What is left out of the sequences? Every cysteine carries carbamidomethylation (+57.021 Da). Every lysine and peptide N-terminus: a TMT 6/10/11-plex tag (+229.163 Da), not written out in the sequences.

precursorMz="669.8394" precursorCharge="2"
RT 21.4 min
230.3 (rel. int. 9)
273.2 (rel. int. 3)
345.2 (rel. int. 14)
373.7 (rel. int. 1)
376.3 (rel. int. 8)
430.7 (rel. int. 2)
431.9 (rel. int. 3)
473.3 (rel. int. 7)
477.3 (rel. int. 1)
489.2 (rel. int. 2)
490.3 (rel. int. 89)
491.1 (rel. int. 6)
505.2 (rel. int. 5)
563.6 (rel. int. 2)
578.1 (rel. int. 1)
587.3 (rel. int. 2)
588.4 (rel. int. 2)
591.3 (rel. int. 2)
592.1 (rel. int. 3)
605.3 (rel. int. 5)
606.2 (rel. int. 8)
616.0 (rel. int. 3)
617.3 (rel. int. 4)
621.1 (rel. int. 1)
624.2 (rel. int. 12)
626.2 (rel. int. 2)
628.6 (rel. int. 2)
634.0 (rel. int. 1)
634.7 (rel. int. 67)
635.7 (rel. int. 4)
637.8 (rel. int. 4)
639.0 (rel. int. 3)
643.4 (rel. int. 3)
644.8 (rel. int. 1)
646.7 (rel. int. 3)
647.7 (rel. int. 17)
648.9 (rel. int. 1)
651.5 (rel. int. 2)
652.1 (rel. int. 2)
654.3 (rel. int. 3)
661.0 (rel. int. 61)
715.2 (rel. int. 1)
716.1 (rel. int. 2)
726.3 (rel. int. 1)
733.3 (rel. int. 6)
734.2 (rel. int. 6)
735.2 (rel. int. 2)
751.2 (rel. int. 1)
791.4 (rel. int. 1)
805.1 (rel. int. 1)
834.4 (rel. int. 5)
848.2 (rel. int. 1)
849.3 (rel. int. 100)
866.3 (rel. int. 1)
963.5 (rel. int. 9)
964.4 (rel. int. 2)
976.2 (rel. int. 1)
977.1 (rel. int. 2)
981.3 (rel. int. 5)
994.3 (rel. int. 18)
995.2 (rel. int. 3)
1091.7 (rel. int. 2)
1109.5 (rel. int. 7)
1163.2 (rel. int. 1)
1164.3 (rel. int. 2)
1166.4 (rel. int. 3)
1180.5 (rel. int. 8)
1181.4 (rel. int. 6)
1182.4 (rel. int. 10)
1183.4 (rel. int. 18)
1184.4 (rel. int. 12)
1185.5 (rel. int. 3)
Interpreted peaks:
376.3,y1
490.3,y2
605.3,y3
733.3,y4
834.4,y5
994.3,y6
345.2,b1
505.2,b2
606.2,b3
849.3,b5
963.5,b6
473.3,y2-NH3
661.0,precursor-H2O²⁺
491.1,y2 13C
964.4,b6 13C
995.2,y6 13C
Suggested sequence: DCTQDNK (99%)
Mods: only the fixed ones
Monoisotopic mass: 1337.6651 Da
Backbone bonds with an ion: 6 of 6
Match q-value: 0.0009
Order not fixed by the main ion series: none

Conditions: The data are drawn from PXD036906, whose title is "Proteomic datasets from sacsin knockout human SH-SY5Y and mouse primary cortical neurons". The sample comes from Mus musculus. Proteins were subjected to digestion with trypsin. Precursor fragmentation: CID. Fragment tolerance: 0.5 m/z.